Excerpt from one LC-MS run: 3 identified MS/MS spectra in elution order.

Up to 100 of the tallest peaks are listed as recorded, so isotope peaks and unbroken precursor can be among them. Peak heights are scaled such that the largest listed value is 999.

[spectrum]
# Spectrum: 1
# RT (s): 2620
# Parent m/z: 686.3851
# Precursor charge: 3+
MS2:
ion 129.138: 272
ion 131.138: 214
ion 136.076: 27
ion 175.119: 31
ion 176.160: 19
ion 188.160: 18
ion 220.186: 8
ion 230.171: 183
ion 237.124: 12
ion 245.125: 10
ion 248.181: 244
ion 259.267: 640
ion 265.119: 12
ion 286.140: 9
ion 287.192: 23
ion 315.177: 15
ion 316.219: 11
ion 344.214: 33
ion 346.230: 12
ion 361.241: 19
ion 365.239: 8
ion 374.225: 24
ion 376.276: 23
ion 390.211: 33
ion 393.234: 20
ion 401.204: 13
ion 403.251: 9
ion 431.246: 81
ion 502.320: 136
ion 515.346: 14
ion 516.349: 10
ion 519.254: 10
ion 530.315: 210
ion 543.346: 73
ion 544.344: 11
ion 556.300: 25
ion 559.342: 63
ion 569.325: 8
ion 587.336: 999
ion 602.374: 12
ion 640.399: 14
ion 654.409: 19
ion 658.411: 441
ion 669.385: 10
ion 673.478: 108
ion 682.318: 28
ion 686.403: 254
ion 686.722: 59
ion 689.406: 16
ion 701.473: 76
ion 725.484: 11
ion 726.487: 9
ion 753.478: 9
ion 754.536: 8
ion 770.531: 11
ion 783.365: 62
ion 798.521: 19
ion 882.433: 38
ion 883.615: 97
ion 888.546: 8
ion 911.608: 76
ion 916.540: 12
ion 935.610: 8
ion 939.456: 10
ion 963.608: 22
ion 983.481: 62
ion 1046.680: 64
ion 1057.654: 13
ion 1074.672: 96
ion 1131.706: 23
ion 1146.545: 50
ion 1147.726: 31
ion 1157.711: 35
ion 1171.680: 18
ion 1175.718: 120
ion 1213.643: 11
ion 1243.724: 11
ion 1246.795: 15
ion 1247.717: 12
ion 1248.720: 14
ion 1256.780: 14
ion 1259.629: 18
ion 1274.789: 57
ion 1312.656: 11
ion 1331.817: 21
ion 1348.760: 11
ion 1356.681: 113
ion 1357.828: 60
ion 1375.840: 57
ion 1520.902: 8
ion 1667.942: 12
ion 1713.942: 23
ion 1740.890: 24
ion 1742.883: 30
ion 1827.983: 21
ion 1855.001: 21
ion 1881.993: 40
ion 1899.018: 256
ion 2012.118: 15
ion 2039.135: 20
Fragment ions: 129.14 is tag reporter; 131.14 is tag reporter; 230.17 is whole tag; 1175.72 is b(6); 1356.68 is y(11); 673.48 is a(2); 883.62 is a(4); 1074.67 is b(5); 701.47 is b(2); 911.61 is b(4); 1046.68 is a(5); 783.37 is y(6); 983.48 is y(8); 1357.83 is b(8)-H2O; 1375.84 is b(8); 1274.79 is b(7); 1146.55 is y(9); 882.43 is y(7); 1157.71 is b(6)-H2O; 344.21 is b(1); 390.21 is y(3); 1147.73 is a(6); 175.12 is y(1); 682.32 is y(5); 136.08 is imm(Y); 1713.94 is y(12); 798.52 is b(3); 1259.63 is y(10); 1246.80 is a(7); 1256.78 is b(7)-H2O; 1057.65 is b(5)-NH3; 1667.94 is b(10); 316.22 is a(1); 770.53 is a(3); 519.25 is y(4); 245.13 is y(2)-NH3; 1520.90 is b(9)-H2O
Leading candidate: (tmt)-NK(tmt)PLYTVTYEQSR [very high, 99%]
Precursor error: -1.2 ppm | Matched intensity: 34% | Observed mass: 2056.133 Da

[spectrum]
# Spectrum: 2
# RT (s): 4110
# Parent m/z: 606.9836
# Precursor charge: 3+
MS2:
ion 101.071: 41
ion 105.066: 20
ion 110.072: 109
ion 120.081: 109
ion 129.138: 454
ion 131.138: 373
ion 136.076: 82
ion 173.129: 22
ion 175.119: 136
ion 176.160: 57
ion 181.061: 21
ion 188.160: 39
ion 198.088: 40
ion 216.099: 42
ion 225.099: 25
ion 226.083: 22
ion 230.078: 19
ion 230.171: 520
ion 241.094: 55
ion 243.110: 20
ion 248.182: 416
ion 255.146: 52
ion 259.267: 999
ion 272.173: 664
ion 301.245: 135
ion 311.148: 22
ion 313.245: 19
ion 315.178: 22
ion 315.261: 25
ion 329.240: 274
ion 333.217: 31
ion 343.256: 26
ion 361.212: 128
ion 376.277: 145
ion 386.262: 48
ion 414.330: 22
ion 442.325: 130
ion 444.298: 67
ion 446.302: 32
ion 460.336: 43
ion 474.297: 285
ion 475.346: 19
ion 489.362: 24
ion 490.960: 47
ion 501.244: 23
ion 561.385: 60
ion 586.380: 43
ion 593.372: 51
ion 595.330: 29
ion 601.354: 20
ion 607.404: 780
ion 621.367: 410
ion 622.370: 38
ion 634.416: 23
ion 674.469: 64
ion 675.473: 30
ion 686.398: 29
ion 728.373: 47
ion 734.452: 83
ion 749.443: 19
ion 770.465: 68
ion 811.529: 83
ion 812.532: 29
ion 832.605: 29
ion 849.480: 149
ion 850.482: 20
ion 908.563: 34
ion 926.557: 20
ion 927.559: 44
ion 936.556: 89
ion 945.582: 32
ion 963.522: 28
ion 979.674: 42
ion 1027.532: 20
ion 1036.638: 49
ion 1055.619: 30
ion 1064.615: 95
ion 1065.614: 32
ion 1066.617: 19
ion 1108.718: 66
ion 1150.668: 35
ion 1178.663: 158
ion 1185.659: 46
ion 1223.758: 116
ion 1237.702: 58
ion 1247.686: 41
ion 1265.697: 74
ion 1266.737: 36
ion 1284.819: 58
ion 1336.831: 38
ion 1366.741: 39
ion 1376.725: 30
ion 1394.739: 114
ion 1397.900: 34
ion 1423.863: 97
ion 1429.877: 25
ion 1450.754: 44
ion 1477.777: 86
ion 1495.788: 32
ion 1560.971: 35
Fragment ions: 272.17 is y(2); 230.17 is whole tag; 129.14 is tag reporter; 621.37 is b(3); 131.14 is tag reporter; 474.30 is b(2); 849.48 is b(5); 175.12 is y(1); 361.21 is b(1); 120.08 is imm(F); 734.45 is b(4); 255.15 is y(2)-NH3; 593.37 is a(3); 728.37 is y(6); 101.07 is imm(Q); 622.37 is b(3) iso1; 446.30 is a(2); 333.22 is a(1); 963.52 is b(6); 501.24 is y(4); 850.48 is b(5) iso1
Leading candidate: (tmt)-MLFIDNQNINDPR [very high, 99%]
Precursor error: -0.4 ppm | Matched intensity: 37% | Observed mass: 1817.929 Da

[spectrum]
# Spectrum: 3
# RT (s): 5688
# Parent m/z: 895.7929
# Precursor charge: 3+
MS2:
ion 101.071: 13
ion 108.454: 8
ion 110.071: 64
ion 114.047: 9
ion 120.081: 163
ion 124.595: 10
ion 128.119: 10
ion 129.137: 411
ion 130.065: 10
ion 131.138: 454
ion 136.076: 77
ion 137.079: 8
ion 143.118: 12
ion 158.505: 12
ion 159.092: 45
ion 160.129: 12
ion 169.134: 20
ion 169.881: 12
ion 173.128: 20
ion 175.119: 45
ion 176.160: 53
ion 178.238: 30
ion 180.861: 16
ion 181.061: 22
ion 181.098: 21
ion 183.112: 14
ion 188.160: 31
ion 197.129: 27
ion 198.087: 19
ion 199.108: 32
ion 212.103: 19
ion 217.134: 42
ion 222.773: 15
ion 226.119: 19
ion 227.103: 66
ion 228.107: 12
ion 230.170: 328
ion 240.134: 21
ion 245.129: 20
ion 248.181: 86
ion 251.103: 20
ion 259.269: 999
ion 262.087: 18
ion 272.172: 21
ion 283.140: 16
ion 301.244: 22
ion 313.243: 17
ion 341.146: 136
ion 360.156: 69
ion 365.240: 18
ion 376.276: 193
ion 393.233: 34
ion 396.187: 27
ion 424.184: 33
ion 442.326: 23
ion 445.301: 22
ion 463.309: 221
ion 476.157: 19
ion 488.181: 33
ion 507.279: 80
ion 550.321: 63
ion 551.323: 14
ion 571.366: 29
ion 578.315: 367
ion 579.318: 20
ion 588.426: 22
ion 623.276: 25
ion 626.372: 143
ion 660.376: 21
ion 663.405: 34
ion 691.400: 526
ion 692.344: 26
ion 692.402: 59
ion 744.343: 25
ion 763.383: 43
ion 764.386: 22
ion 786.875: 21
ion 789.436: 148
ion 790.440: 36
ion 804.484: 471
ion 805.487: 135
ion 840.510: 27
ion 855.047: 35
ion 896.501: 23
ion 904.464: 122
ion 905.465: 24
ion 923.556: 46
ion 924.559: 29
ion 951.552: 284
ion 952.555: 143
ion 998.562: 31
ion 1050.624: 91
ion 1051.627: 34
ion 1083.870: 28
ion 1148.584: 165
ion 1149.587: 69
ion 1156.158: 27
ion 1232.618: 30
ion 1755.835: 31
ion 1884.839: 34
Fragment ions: 691.40 is b(4); 804.48 is b(5); 131.14 is tag reporter; 129.14 is tag reporter; 578.32 is b(3); 230.17 is whole tag; 951.55 is b(6); 463.31 is y(2); 376.28 is y(1); 1148.58 is y(7); 120.08 is imm(F); 789.44 is y(4); 626.37 is y(3); 952.56 is b(6) iso1; 341.15 is internal PEN; 805.49 is b(5) iso1; 904.46 is y(5); 1050.62 is b(7); 507.28 is b(2); 136.08 is imm(Y); 1149.59 is y(7) iso1; 360.16 is internal PFD; 227.10 is internal PE; 550.32 is a(3); 692.40 is b(4) iso1; 923.56 is a(6); 217.13 is internal PF-CO; 790.44 is y(4) iso1; 1051.63 is b(7) iso1; 663.41 is a(4); 393.23 is b(1); 488.18 is internal PENM(ox); 199.11 is internal PE-CO; 924.56 is a(6) iso1; 197.13 is internal VP; 905.47 is y(5) iso1; 445.30 is y(2)-H2O; 169.13 is internal VP-CO; 251.10 is internal YS; 579.32 is b(3) iso1; 245.13 is internal PF; 262.09 is internal NM(ox); 365.24 is a(1); 551.32 is a(3) iso1; 228.11 is internal PE iso1; 137.08 is imm(Y) iso1
Leading candidate: (tmt)-YNAILFVPENM(ox)PFDYYSK(tmt) [very high, 99%]
Precursor error: -1.2 ppm | Matched intensity: 70% | Observed mass: 2684.357 Da

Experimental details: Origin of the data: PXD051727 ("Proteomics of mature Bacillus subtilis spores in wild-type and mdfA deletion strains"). Derived from Bacillus subtilis PY79. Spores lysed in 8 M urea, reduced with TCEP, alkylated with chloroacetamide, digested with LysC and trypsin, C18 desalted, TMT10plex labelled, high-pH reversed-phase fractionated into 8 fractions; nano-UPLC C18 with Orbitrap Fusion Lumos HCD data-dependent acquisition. Sample details: strain: PY79; material: mature spores; extract: high pH reversed-phase peptide fraction; fraction: 5. Digestion of the proteins employed trypsin.